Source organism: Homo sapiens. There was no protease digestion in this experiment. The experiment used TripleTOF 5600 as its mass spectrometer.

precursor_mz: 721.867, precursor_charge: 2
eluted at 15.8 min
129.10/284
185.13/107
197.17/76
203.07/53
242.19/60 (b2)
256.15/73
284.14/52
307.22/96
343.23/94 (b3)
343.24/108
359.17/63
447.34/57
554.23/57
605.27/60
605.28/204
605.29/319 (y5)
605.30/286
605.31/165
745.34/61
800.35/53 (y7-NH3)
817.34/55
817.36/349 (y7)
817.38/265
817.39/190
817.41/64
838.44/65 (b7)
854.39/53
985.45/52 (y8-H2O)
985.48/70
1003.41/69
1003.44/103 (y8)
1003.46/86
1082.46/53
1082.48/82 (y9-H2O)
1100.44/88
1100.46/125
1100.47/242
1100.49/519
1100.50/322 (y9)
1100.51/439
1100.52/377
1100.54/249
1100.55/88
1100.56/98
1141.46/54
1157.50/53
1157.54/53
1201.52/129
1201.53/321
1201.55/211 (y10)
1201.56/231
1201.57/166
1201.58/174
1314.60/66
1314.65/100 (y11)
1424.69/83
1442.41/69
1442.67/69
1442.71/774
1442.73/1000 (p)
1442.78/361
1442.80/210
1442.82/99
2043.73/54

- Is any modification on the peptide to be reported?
  No modifications to list.

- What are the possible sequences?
  KITPWPDSRDLD (secure)

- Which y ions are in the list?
  y5, y7, y8, y9, y10 and y11.